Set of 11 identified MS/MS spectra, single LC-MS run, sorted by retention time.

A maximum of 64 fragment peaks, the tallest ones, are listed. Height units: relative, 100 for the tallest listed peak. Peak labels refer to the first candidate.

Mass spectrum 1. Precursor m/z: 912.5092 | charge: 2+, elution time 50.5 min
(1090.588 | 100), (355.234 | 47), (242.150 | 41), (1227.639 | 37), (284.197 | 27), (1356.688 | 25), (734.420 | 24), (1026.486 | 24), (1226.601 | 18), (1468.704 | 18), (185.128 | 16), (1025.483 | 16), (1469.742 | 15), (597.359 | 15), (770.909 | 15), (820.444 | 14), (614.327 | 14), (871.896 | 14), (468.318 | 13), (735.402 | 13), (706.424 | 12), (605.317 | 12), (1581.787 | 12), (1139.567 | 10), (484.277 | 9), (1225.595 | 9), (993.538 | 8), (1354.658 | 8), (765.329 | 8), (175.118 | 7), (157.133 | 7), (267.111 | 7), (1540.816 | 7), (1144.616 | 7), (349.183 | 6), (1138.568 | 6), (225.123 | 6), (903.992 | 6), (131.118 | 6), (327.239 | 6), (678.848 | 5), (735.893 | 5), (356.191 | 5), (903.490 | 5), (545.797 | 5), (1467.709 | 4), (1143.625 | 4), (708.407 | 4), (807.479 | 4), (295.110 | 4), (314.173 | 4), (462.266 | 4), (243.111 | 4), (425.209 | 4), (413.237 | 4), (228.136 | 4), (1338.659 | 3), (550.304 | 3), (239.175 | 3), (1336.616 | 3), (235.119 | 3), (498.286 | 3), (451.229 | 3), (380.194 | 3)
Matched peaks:
* 157.133 = a2
* 175.118 = y1
* 185.128 = b2
* 235.119 = internal-HP
* 267.111 = internal-EH
* 284.197 = b3
* 314.173 = internal-AIE
* 327.239 = a4
* 349.183 = y3
* 355.234 = b4
* 380.194 = internal-IEH
* 413.237 = internal-VAIE
* 451.229 = internal-AIEH
* 462.266 = y4
* 468.318 = b5
* 545.797 = y10(2+)
* 597.359 = b6
* 605.317 = y11-18(2+)
* 614.327 = y11(2+)
* 678.848 = y12(2+)
* 706.424 = a7
* 708.407 = y6
* 734.420 = b7
* 770.909 = y14(2+)
* 807.479 = y7
* 820.444 = y15(2+)
* 903.490 = prec-18(2+)
* 903.992 = prec-17(2+)
* 993.538 = y9
* 1090.588 = y10
* 1227.639 = y11
* 1356.688 = y12
* 1540.816 = y14
Best match: AIVAIEHPGEVFVISSR [confident, 99%]
Calculated monoisotopic mass: 1822.9941 Da | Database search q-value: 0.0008 | Observed mass: 1823.004 Da

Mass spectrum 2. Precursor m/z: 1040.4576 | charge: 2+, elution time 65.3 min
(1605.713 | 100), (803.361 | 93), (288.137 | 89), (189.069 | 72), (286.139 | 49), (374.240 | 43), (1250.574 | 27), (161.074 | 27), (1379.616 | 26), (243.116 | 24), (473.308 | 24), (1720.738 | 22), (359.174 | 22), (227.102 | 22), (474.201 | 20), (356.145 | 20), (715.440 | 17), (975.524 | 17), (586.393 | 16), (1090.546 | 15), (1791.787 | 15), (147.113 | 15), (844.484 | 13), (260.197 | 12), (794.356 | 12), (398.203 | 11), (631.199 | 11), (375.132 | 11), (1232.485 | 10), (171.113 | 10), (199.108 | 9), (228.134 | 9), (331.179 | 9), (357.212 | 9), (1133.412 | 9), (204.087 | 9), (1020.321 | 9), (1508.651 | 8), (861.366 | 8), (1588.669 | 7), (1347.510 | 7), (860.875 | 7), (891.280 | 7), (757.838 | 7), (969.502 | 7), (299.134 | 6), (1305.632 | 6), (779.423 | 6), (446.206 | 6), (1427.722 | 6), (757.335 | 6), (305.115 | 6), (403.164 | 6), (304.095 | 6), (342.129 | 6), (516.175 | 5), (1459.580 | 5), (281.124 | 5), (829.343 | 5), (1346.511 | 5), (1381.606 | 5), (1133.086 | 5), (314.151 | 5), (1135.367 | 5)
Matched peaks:
* 147.113 = y1
* 161.074 = a2
* 171.113 = internal-VA
* 189.069 = b2
* 199.108 = internal-PE-28
* 227.102 = internal-PE
* 228.134 = internal-NL
* 260.197 = y2
* 286.139 = internal-VAD
* 288.137 = b3
* 331.179 = a4
* 342.129 = internal-DPE
* 356.145 = internal-PEE
* 357.212 = y3-17
* 359.174 = b4
* 374.240 = y3
* 446.206 = a5
* 473.308 = y4
* 474.201 = b5
* 516.175 = internal-PEEC[Carbamidomethyl]
* 586.393 = y5
* 631.199 = internal-PEEC[Carbamidomethyl]D
* 715.440 = y6
* 794.356 = y13-18(2+)
* 803.361 = y13(2+)
* 829.343 = b8
* 844.484 = y7
* 860.875 = y14(2+)
* 975.524 = y8
* 1090.546 = y9
* 1250.574 = y10
* 1379.616 = y11
* 1508.651 = y12
* 1605.713 = y13
* 1720.738 = y14
* 1791.787 = y15
Best match: GMVADPEEC[Carbamidomethyl]DMEELVNLK picked at isotope +1 [confident, 99%]
Calculated monoisotopic mass: 2077.9006 Da | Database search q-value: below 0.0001 | Observed mass: 2078.901 Da (M+1 peak)

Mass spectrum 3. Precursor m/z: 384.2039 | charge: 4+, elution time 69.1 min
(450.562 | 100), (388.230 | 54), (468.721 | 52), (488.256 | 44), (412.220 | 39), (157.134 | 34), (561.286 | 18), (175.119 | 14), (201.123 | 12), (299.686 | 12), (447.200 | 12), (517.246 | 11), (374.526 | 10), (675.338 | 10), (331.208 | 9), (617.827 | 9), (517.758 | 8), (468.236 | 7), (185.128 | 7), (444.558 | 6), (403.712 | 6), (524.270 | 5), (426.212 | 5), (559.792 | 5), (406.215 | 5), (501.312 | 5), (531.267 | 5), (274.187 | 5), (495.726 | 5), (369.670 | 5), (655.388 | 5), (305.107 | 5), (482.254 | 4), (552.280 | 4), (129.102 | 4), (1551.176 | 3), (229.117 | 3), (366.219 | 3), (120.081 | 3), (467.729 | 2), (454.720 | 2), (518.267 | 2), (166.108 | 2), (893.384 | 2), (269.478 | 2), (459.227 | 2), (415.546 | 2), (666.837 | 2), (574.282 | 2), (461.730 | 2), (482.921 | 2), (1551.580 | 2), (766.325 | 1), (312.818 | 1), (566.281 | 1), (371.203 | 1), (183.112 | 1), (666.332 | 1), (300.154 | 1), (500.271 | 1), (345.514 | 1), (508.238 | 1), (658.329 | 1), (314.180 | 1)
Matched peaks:
* 157.134 = a2
* 166.108 = y3(2+)
* 175.119 = y1
* 185.128 = b2
* 274.187 = y2
* 299.686 = y6(2+)
* 300.154 = b3
* 314.180 = y3-17
* 331.208 = y3
* 371.203 = y4-17
* 388.230 = y4
* 459.227 = y9-18(2+)
* 468.236 = y9(2+)
* 500.271 = b5
* 501.312 = y5
* 552.280 = y11-18(2+)
* 561.286 = y11(2+)
* 617.827 = y12(2+)
* 655.388 = y7
* 666.332 = y13-18(2+)
* 666.837 = y13-18(2+) isotope
* 675.338 = y13(2+)
* 766.325 = b7
Best match: ALDLSVEIGPLGGVR with a calcium ion in place of two protons (+37.947 Da); the site is not settled [probable, 90%]
Observed mass: 1532.786 Da

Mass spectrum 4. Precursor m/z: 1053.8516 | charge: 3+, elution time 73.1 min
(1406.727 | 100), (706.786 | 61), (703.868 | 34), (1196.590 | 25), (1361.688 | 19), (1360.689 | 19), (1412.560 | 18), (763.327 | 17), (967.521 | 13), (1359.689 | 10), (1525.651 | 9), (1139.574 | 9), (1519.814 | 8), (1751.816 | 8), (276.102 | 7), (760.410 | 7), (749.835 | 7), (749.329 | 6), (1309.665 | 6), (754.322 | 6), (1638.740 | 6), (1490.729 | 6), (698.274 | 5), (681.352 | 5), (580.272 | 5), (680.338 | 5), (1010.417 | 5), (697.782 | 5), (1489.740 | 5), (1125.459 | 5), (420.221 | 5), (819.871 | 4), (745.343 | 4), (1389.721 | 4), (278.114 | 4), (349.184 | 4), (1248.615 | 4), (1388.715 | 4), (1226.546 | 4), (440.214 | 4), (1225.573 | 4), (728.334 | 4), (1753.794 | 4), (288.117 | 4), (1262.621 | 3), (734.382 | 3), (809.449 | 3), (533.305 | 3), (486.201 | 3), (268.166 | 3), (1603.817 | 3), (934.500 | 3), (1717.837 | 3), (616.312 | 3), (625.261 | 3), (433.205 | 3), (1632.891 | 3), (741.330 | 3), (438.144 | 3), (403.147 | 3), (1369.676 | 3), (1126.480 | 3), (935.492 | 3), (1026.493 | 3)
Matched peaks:
* 268.166 = internal-PIG
* 278.114 = b2
* 288.117 = internal-DTA
* 349.184 = y3
* 403.147 = internal-DTAD
* 420.221 = y4
* 438.144 = b3
* 440.214 = internal-PIGGD
* 533.305 = y5
* 697.782 = b12-18(2+)
* 698.274 = b12-17(2+)
* 703.868 = y14(2+)
* 706.786 = b12(2+)
* 754.322 = b13-18(2+)
* 760.410 = y15(2+)
* 763.327 = b13(2+)
* 809.449 = y7
* 819.871 = b14(2+)
* 967.521 = y9
* 1010.417 = b8
* 1125.459 = b9
* 1139.574 = y11
* 1196.590 = y12
* 1309.665 = y13
* 1369.676 = b25(2+)
* 1388.715 = y14-18
* 1389.721 = y14-18 isotope
* 1406.727 = y14
* 1412.560 = b12
* 1519.814 = y15
* 1525.651 = b13
* 1632.891 = y16
* 1638.740 = b14
* 1751.816 = b15
Best match: YNC[Carbamidomethyl]TEDKVDTADIIIPIGGDGTYLLASSR picked at isotope +2 [confident, 99%]
Calculated monoisotopic mass: 3156.5285 Da | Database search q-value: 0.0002 | Observed mass: 3158.533 Da (M+2 peak)

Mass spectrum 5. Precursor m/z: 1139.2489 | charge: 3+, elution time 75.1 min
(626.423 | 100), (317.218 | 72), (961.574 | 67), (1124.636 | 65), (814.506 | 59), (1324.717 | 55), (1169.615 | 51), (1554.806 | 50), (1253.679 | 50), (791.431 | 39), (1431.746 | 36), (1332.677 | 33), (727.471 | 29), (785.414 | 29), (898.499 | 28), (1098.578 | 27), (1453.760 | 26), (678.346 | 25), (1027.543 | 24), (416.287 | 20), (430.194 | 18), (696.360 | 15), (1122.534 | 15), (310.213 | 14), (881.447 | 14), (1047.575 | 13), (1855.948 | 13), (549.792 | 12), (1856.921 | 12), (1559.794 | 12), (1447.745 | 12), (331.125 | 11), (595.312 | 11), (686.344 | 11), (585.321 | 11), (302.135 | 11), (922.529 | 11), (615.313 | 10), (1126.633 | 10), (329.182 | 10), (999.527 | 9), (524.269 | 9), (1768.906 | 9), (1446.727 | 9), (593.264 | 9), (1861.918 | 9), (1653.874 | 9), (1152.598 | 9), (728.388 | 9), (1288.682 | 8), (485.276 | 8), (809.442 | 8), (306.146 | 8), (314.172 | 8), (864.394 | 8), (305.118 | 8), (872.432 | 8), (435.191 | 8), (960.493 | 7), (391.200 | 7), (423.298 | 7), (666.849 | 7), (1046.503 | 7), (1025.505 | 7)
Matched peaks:
* 302.135 = internal-SDV
* 306.146 = internal-AAY
* 310.213 = internal-PLV
* 314.172 = internal-IEA
* 317.218 = y3
* 331.125 = internal-ESN
* 391.200 = internal-YVQ
* 416.287 = y4
* 423.298 = internal-PLVL
* 430.194 = internal-ESNV
* 485.276 = b5
* 549.792 = b11(2+)
* 626.423 = y6
* 666.849 = b13(2+)
* 686.344 = b7
* 727.471 = y7
* 785.414 = b8
* 814.506 = y8
* 872.432 = b17-18(2+)
* 881.447 = b17(2+)
* 898.499 = b9
* 961.574 = y9
* 1027.543 = b10
* 1098.578 = b11
* 1124.636 = y10
* 1152.598 = b12-17
* 1169.615 = b12
* 1253.679 = y11
* 1324.717 = y12
* 1332.677 = b13
* 1431.746 = b14
* 1453.760 = y13
* 1554.806 = y14
* 1559.794 = b15
* 1653.874 = y15
* 1768.906 = y16
* 1855.948 = y17
Best match: GLKGESNVIEAAYVQSDVTEAEYFSTPLVLGK picked at isotope +1 [confident, 98%]
Calculated monoisotopic mass: 3413.7242 Da | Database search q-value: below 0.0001 | Observed mass: 3414.725 Da (M+1 peak)

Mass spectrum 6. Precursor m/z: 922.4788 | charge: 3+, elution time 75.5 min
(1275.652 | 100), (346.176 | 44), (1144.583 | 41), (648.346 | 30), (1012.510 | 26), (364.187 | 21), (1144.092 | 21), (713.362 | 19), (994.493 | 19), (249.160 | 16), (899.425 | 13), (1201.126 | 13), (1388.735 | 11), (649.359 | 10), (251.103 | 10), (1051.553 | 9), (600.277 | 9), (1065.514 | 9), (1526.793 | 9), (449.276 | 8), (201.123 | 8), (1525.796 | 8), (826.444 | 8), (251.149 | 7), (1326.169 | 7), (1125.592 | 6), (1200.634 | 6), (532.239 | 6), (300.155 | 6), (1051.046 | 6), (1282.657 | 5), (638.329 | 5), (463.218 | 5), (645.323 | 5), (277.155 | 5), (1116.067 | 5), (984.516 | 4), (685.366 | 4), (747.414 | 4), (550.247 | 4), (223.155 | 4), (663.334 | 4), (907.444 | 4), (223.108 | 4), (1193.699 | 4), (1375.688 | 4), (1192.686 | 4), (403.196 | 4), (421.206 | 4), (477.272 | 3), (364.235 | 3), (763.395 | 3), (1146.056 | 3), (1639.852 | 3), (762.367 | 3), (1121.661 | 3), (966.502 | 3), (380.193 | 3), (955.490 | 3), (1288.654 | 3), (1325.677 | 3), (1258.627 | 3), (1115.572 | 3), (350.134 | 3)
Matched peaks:
* 201.123 = b2
* 223.108 = internal-SY-28
* 223.155 = internal-IH-28
* 249.160 = internal-YI-28
* 251.103 = internal-SY
* 251.149 = internal-IH
* 277.155 = internal-YI
* 300.155 = internal-IGE
* 346.176 = b3-18
* 350.134 = internal-GYE
* 364.187 = b3
* 364.235 = internal-IHI
* 380.193 = internal-EIH
* 421.206 = internal-SYIG
* 449.276 = a4
* 463.218 = internal-YIGE
* 477.272 = b4
* 638.329 = y11(2+)
* 645.323 = b6-18
* 648.346 = y5
* 663.334 = b6
* 747.414 = y6
* 763.395 = y13(2+)
* 907.444 = y7
* 1051.046 = y18(2+)
* 1051.553 = y18(2+) isotope
* 1065.514 = y9
* 1115.572 = y19(2+)
* 1116.067 = y19(2+) isotope
* 1258.627 = y11-17
* 1275.652 = y11
* 1325.677 = y23(2+)
* 1326.169 = y23(2+) isotope
* 1375.688 = b12
* 1388.735 = y12
* 1525.796 = y13
* 1526.793 = y13 isotope
Best match: ISYIGELGYEIHIPLASC[Carbamidomethyl]VPVYNR picked at isotope +2 [confident, 99%]
Calculated monoisotopic mass: 2762.4102 Da | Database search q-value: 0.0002 | Observed mass: 2764.415 Da (M+2 peak)

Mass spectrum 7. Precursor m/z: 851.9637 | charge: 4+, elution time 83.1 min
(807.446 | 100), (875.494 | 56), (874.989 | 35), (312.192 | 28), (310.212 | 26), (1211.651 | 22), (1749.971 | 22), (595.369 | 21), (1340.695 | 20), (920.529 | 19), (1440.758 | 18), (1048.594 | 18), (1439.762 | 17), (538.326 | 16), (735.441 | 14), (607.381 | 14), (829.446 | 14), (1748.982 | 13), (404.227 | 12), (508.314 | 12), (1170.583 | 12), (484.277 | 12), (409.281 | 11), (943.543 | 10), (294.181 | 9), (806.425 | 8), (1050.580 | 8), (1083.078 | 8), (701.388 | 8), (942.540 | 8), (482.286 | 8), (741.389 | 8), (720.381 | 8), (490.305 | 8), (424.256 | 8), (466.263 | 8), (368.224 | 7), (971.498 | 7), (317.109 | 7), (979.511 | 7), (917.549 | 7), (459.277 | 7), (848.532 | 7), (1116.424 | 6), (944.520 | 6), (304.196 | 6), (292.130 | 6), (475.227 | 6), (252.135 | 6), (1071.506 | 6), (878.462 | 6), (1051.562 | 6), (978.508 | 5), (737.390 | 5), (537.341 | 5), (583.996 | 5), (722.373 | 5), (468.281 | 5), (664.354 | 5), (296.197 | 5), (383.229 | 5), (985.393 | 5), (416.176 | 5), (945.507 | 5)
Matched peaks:
* 252.135 = b3-18
* 292.130 = internal-YQ
* 294.181 = internal-TPL-18
* 296.197 = internal-PVV
* 310.212 = internal-VPL
* 312.192 = internal-TPL
* 317.109 = internal-SDN
* 383.229 = b4
* 404.227 = y7(2+)
* 409.281 = internal-VPLV
* 416.176 = internal-SDNV
* 424.256 = internal-PVVQ
* 466.263 = b5-18
* 482.286 = y4
* 484.277 = b5
* 508.314 = internal-PLTPV
* 537.341 = internal-PVVQL
* 538.326 = internal-PLVVE
* 595.369 = y5
* 607.381 = internal-PLTPVV
* 701.388 = internal-PLVVEY
* 720.381 = y12(2+)
* 807.446 = y7
* 874.989 = y15(2+)
* 875.494 = y15(2+) isotope
* 920.529 = y8
* 1048.594 = y9
* 1211.651 = y10
* 1340.695 = y11
* 1439.762 = y12
* 1440.758 = b14
* 1748.982 = y15
* 1749.971 = y15 isotope
Best match: ATPLTPVVQLSMSDNVPLVVEYQIPDLGHLR picked at isotope +3 [probable, 85%]
Calculated monoisotopic mass: 3400.8065 Da | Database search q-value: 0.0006 | Observed mass: 3403.826 Da (M+3 peak)

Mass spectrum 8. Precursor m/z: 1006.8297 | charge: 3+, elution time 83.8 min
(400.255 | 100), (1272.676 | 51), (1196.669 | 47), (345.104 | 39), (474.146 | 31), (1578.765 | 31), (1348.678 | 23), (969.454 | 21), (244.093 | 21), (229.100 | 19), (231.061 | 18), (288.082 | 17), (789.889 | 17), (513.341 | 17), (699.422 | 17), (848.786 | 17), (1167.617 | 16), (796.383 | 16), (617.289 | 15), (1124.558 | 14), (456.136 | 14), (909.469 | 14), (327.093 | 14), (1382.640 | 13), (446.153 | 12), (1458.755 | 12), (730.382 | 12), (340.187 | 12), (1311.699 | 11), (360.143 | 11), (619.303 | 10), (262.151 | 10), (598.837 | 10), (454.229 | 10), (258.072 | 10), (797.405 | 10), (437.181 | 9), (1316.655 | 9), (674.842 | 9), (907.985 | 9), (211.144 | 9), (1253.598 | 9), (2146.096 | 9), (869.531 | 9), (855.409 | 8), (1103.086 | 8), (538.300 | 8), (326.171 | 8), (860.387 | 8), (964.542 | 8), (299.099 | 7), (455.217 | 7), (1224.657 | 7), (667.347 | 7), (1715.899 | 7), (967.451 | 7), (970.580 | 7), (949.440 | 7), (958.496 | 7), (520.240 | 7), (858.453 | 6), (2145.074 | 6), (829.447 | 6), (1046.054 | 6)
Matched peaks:
* 211.144 = internal-PI
* 231.061 = b2
* 244.093 = internal-EN
* 288.082 = b3
* 327.093 = b4-18
* 340.187 = internal-EPI
* 345.104 = b4
* 400.255 = y4
* 446.153 = a5
* 454.229 = internal-PIEN
* 456.136 = b5-18
* 474.146 = b5
* 513.341 = y5
* 520.240 = internal-IENY
* 598.837 = y11(2+)
* 617.289 = internal-PIENY
* 699.422 = y6
* 730.382 = internal-PIENYI
* 858.453 = y15(2+)
* 869.531 = y8
* 907.985 = y16(2+)
* 964.542 = y17(2+)
* 970.580 = y9
* 1046.054 = y18(2+)
* 1103.086 = y19(2+)
* 1167.617 = y20(2+)
* 1196.669 = y11
* 1272.676 = y22(2+)
* 1311.699 = y12
* 1458.755 = y13
* 1715.899 = y15
Best match: DDGGEPIENYIVEKFDPETGIWLPVGK picked at isotope +1 [confident, 99%]
Calculated monoisotopic mass: 3016.4706 Da | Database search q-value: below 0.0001 | Observed mass: 3017.467 Da (M+1 peak)

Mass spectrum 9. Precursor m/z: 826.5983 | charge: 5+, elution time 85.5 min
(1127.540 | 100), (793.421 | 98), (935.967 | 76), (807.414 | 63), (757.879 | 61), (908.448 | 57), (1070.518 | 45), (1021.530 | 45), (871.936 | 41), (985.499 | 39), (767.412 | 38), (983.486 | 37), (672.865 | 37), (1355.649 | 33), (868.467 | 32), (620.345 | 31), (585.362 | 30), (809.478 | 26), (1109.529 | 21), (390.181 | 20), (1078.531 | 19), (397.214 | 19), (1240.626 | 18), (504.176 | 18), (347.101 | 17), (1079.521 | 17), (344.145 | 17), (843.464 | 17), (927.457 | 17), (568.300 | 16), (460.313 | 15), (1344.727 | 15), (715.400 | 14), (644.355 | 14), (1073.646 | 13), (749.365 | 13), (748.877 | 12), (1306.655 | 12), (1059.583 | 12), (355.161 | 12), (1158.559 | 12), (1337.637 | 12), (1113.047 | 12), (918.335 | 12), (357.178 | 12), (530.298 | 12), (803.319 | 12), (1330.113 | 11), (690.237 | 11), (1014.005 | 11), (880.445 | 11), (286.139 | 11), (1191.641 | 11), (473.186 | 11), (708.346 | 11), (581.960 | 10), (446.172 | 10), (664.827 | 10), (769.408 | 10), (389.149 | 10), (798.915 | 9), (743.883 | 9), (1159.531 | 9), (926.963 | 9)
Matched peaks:
* 286.139 = internal-VGE
* 344.145 = internal-VED
* 347.101 = internal-GEC[Carbamidomethyl]
* 357.178 = internal-IEN
* 389.149 = internal-EC[Carbamidomethyl]V
* 390.181 = b3
* 446.172 = internal-VGEC[Carbamidomethyl]
* 460.313 = y4
* 473.186 = internal-EDID
* 504.176 = internal-C[Carbamidomethyl]VED
* 620.345 = y5
* 664.827 = b11(2+)
* 708.346 = b12(2+)
* 748.877 = b13-18(2+)
* 749.365 = b13-17(2+)
* 757.879 = b13(2+)
* 767.412 = y6
* 807.414 = b14(2+)
* 868.467 = y7
* 871.936 = b15(2+)
* 926.963 = b16-18(2+)
* 927.457 = b16-17(2+)
* 935.967 = b16(2+)
* 983.486 = y8
* 985.499 = b17(2+)
* 1014.005 = b18(2+)
* 1070.518 = y9
* 1078.531 = b19(2+)
* 1109.529 = y10-18
* 1127.540 = y10
* 1240.626 = y11
* 1330.113 = b23(2+)
* 1337.637 = y12-18
* 1355.649 = y12
Best match: TKC[Carbamidomethyl]PDIENKIESVVEQVGEC[Carbamidomethyl]VEDIDLGSDTFC[Carbamidomethyl]SLIK picked at isotope +2 [confident, 99%]
Calculated monoisotopic mass: 4125.9432 Da | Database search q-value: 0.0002 | Observed mass: 4127.955 Da (M+2 peak)

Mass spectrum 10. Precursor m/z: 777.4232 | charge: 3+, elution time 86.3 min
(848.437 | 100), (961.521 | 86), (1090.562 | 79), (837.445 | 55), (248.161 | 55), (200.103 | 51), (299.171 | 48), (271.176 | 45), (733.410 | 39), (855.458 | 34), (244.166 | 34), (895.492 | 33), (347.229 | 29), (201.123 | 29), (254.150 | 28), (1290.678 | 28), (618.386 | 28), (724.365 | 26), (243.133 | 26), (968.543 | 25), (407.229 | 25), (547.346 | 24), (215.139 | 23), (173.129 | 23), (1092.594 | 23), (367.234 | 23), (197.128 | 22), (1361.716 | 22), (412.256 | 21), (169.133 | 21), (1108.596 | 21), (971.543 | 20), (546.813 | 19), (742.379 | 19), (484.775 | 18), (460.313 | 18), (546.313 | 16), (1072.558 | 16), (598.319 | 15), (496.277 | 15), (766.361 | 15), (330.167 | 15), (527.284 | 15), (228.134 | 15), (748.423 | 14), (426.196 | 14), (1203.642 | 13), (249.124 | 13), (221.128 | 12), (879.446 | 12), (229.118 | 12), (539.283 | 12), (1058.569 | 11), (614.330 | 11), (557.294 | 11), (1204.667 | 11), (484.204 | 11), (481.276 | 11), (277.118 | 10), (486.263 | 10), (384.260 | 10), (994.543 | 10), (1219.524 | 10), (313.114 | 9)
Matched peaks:
* 173.129 = internal-SI-28
* 200.103 = b3
* 201.123 = internal-SI
* 215.139 = internal-LE-28
* 228.134 = internal-GAV
* 229.118 = internal-LD
* 243.133 = internal-LE
* 248.161 = y2
* 271.176 = a4
* 299.171 = b4
* 330.167 = internal-SLE
* 347.229 = y3
* 384.260 = a5
* 412.256 = b5
* 460.313 = y4
* 527.284 = b6
* 547.346 = y5
* 598.319 = b7
* 618.386 = y6
* 724.365 = b9-18
* 733.410 = y7
* 742.379 = b9
* 837.445 = b10-18
* 848.437 = y8
* 855.458 = b10
* 961.521 = y9
* 968.543 = b11
* 1072.558 = y10-18
* 1090.562 = y10
* 1092.594 = y22-17(2+)
* 1108.596 = b13-18
* 1203.642 = y11
* 1290.678 = y12
* 1361.716 = y13
Best match: AGAVLDAGSIIASLELDDASLVTK picked at isotope +1 [confident, 99%]
Calculated monoisotopic mass: 2328.2424 Da | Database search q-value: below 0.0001 | Observed mass: 2329.248 Da (M+1 peak)

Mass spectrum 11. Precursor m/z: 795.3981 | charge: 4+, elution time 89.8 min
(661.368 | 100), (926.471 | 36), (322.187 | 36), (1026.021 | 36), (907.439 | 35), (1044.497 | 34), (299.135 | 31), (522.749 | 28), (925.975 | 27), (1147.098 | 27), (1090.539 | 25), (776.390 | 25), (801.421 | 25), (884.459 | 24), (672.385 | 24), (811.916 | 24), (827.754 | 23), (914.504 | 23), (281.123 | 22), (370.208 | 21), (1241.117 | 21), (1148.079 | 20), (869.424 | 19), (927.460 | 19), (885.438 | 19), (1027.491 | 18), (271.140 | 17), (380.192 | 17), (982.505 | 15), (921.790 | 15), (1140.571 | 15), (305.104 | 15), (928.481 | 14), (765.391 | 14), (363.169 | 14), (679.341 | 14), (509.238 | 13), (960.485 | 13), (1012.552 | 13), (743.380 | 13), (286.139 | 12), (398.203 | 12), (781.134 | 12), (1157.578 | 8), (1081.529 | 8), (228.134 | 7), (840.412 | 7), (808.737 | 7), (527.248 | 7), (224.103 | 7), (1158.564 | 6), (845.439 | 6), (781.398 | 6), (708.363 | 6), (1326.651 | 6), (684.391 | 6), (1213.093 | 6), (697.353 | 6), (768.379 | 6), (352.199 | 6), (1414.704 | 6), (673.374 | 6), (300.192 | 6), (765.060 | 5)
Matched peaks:
* 228.134 = internal-GLG
* 271.140 = a4
* 281.123 = b4-18
* 286.139 = internal-VEG
* 299.135 = b4
* 300.192 = internal-SVI
* 322.187 = y2
* 370.208 = a5
* 380.192 = b5-18
* 398.203 = b5
* 509.238 = b6-18
* 522.749 = y8(2+)
* 527.248 = b6
* 661.368 = y5
* 679.341 = b8-18
* 697.353 = b8
* 743.380 = y13(2+)
* 765.060 = y20(3+)
* 765.391 = y20(3+) isotope
* 776.390 = y6
* 808.737 = y21(3+)
* 811.916 = y14(2+)
* 827.754 = y22(3+)
* 869.424 = y15(2+)
* 884.459 = y24(3+)
* 907.439 = y7
* 925.975 = y16(2+)
* 926.471 = y16(2+) isotope
* 927.460 = y25(3+)
* 960.485 = y26(3+)
* 982.505 = y17(2+)
* 1026.021 = y18(2+)
* 1044.497 = y8
* 1081.529 = y19-18(2+)
* 1090.539 = y19(2+)
* 1147.098 = y20(2+)
* 1157.578 = y9
* 1241.117 = y22(2+)
* 1326.651 = y11-17
* 1414.704 = y12
Best match: GPGSVEGLGMLESILDHAASVIHMDPLEFR picked at isotope +1 [confident, 99%]
Calculated monoisotopic mass: 3176.5635 Da | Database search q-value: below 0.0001 | Observed mass: 3177.563 Da (M+1 peak)

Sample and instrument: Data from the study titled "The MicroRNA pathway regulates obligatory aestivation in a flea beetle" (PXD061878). Sample organism: Psylliodes chrysocephalus. Protein digestion was performed with trypsin. Acquisition: HCD on Q Exactive.